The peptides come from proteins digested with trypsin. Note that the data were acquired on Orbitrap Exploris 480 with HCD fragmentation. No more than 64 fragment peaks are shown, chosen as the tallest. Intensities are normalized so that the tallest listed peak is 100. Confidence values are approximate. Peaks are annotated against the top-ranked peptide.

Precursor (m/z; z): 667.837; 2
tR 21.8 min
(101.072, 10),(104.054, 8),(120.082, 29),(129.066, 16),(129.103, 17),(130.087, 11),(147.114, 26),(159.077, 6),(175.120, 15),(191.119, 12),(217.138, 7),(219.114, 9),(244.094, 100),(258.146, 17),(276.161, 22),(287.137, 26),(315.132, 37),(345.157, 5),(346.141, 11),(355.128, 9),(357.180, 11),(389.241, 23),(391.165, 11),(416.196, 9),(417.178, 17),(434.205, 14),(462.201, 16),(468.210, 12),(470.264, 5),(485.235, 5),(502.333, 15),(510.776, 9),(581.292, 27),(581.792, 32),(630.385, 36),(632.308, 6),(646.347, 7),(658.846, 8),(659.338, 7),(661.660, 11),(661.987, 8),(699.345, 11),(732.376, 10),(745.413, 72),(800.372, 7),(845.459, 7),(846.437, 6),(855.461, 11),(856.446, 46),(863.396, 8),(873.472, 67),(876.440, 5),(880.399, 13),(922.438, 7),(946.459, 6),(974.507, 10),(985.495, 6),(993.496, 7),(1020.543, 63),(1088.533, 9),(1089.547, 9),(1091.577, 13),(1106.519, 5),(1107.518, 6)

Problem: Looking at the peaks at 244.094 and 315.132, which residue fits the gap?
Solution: The two peaks differ by 71.038; this matches alanine (A), residue mass 71.037.

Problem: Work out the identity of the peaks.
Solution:
mz,ion
147.114,y1
389.241,y3
630.385,y6
745.413,y7
873.472,y8
1020.543,y9
510.776,y9 2+
1091.577,y10
129.066,b2
244.094,b3
315.132,b4
462.201,b5
129.103,y1-H2O
130.087,y1-NH3
258.146,y2-H2O
855.461,y8-H2O
856.446,y8-NH3
101.072,a2
287.137,a4
434.205,a5
191.119,int(AF-CO)
219.114,int(AF)
357.180,int(DGAL)
391.165,int(FQD)
120.082,immonium F

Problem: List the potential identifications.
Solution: AGDAFQDGALIEK (very high)

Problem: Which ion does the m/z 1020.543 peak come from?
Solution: The peak at m/z 1020.543 is y9: the last 9 residues (FQDGALIEK), charge 1+.